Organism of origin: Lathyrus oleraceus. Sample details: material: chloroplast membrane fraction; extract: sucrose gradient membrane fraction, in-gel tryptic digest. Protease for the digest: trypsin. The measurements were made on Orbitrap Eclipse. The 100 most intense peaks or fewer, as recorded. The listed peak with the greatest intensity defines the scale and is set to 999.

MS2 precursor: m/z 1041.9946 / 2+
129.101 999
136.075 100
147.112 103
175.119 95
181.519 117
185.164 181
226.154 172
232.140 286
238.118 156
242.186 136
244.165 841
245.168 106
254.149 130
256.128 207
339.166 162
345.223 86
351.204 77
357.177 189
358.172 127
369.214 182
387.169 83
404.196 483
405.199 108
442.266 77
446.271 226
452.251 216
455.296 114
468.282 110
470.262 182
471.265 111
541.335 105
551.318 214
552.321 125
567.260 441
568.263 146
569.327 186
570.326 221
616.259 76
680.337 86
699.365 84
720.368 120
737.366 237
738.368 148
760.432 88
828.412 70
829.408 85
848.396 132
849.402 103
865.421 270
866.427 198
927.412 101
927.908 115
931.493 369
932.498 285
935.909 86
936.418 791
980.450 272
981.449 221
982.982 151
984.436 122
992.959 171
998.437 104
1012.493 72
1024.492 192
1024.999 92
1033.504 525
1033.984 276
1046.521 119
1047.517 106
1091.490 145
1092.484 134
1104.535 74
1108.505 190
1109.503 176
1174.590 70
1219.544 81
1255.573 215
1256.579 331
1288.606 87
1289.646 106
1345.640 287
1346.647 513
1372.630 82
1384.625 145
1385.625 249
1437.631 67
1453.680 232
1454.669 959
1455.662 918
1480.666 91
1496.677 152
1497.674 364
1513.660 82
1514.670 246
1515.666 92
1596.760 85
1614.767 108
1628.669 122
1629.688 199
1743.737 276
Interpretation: VLKNDEEFQDQGIYC(+57.02)PK
Match probability: 0.99
Chemical formula: C91H139N23O31S; Intensity explained: 40%; Cleavages seen: 14 of 16; Source protein: Inactive ATP-dependent zinc metalloprotease FTSHI 4 (KIW84_051984, A0A9D4WMH4); Species: Pisum sativum; Neutral mass: 2081.975 Da
Ions assigned:
m/z 129.101: y1-H2O
m/z 244.165: y2
m/z 404.196: y3
m/z 567.260: y4
m/z 1256.579: y10 iso1
m/z 980.450: y8
m/z 865.421: y7
m/z 1385.625: b12-H2O
m/z 737.366: y6
m/z 570.326: b5
m/z 981.449: y8 iso1
m/z 1255.573: y10
m/z 866.427: y7 iso1
m/z 1108.505: y9
m/z 185.164: a2
m/z 1109.503: y9 iso1
m/z 226.154: y2-H2O
m/z 738.368: y6 iso1
m/z 568.263: y4 iso1
m/z 1091.490: y9-NH3
m/z 1384.625: y11
m/z 1092.484: y9-NH3 iso1
m/z 848.396: y7-NH3
m/z 358.172: internal KND
m/z 1628.669: y13
m/z 927.908: y15-NH3²⁺ iso1
m/z 455.296: b4
m/z 405.199: y3 iso1
m/z 245.168: y2 iso1
m/z 147.112: y1
m/z 849.402: y7-NH3 iso1
m/z 927.412: y15-NH3²⁺
m/z 136.075: Imm-Y
m/z 680.337: y5
m/z 935.909: y15²⁺
m/z 699.365: b6
m/z 387.169: y3-NH3
m/z 1513.660: y12
m/z 828.412: b7